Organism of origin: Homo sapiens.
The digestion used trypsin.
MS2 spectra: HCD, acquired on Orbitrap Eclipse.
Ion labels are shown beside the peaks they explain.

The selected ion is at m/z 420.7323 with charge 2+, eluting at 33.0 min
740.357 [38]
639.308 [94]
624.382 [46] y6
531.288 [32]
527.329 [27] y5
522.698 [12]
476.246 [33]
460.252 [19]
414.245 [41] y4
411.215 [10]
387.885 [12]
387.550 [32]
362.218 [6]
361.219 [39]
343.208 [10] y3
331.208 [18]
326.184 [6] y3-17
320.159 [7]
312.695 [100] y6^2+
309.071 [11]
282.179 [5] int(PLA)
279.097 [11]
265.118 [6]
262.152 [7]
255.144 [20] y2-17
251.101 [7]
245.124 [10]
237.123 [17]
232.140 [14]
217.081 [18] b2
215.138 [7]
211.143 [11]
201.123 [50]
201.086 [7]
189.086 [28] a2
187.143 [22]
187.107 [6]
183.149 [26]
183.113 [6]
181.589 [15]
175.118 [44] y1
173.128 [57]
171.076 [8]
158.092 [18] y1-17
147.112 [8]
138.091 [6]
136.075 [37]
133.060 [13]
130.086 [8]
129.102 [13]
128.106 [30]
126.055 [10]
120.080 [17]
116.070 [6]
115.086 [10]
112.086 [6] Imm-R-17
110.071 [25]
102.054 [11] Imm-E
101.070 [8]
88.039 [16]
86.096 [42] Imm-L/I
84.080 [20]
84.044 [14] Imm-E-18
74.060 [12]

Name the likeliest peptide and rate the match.
SEPLAAPR (very strong)

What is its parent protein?
Ubiquitin-like modifier-activating enzyme 1 (UBA1, P22314), residues 937 to 944.